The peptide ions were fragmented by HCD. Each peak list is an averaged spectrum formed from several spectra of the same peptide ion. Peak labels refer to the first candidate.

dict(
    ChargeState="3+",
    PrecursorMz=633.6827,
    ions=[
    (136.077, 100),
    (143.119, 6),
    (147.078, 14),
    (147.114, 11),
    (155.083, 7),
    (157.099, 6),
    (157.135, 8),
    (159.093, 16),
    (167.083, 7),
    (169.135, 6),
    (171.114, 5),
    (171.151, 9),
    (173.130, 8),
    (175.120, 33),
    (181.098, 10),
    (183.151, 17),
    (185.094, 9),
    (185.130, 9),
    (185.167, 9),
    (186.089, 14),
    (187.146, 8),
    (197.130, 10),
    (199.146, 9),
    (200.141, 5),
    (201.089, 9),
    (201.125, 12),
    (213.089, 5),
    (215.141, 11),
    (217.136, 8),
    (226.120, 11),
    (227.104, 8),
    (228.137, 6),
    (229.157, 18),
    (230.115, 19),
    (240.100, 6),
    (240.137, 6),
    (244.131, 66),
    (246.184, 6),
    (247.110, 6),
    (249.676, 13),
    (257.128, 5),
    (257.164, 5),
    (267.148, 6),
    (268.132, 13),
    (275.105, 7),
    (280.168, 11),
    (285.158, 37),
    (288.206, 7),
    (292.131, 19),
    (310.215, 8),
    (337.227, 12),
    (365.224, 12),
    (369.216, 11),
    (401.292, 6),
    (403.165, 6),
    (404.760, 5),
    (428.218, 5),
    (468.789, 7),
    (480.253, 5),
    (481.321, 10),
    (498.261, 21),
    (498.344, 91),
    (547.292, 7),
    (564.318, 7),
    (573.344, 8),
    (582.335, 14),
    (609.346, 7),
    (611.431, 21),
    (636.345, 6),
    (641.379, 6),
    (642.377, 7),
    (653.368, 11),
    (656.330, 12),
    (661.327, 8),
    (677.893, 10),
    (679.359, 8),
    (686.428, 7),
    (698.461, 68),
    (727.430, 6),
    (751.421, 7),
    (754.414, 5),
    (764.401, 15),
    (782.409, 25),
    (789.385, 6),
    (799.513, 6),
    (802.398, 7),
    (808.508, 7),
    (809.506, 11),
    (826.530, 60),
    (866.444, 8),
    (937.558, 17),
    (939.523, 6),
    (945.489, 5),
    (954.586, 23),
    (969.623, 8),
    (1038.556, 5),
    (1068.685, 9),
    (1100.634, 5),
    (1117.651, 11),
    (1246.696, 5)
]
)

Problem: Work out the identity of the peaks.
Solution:
y1 +R 175.120
y2 +L 288.206
y3 +L 401.292
y4 +P 498.344
y4^2 249.676
y5 +L 611.431
y6 +S 698.461
y7 +Q 826.530
y8 +Q 954.586
y9 +Y 1117.651
y10 +E 1246.696
b2 +QG 186.089
b3 +V 285.158
b6 +PSL 582.335
b7 +A 653.368
b8 +E 782.409
b9 +Y 945.489
y4-17 481.321
y7-18 808.508
y7-17 809.506
y7-18^2 404.760
y8-17 937.558
y8-18^2 468.789
y9-17 1100.634
b3-18 267.148
b3-17 268.132
b6-18 564.318
b7-17 636.345
b8-18 764.401
a3 257.164
a8 754.414
internal GV 157.099
internal LA-28 157.135
internal PS-18 167.083
internal VP-28 169.135
internal SL-28 173.130
internal PS 185.094
internal LA 185.130
internal VP 197.130
internal AE 201.089
internal SL 201.125
internal QQ 257.128
internal YQ 292.131
internal PSLA 369.216
internal PSLAE 498.261
internal PSLAEY 661.327
Y immonium 136.077

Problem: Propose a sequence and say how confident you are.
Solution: QGVPSLAEYQQSLPLLR
Reliability: 99%

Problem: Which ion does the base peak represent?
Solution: The ion at m/z 136.077 is Y immonium, corresponding to the immonium ion of tyrosine.

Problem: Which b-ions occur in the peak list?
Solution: b2, b3, b6, b7, b8 and b9.

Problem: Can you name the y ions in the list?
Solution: y1, y2, y3, y4, y5, y6, y7, y8, y9 and y10.

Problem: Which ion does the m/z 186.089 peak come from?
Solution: mz=186.089; ion=b2; description=the first 2 residues (QG), charge 1+